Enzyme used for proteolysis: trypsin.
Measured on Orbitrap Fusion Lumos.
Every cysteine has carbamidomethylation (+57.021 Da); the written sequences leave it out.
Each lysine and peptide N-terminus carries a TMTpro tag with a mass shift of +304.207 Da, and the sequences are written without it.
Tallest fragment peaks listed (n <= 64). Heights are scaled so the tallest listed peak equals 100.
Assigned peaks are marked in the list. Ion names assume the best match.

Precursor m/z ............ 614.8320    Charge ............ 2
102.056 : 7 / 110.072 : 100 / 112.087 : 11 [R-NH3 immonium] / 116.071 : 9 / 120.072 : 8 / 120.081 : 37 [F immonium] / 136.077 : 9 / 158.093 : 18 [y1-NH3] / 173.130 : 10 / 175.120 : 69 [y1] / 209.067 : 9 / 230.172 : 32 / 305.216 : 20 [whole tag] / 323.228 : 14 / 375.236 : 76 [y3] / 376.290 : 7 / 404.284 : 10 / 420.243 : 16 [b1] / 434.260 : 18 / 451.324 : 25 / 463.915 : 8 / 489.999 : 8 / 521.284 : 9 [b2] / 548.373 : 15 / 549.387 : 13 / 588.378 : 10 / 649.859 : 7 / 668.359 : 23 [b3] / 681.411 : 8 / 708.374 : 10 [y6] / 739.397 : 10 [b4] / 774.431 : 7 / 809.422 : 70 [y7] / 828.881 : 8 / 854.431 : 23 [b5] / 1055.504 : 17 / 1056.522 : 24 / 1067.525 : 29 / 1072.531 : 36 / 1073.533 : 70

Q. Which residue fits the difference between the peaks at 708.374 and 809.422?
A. Difference 101.048, in line with threonine (T) (residue mass 101.048).

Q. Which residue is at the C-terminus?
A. Arginine (R)

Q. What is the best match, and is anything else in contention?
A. DTFADSLR, 99%

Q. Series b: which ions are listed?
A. b1, b2, b3, b4 and b5.

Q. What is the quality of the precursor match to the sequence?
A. Theoretical m/z 614.8283; mass error +6.1 ppm.

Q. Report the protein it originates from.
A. N-acetylglucosamine-1-phosphotransferase subunits alpha/beta (Gnptab, Q69ZN6), residues 908 to 915.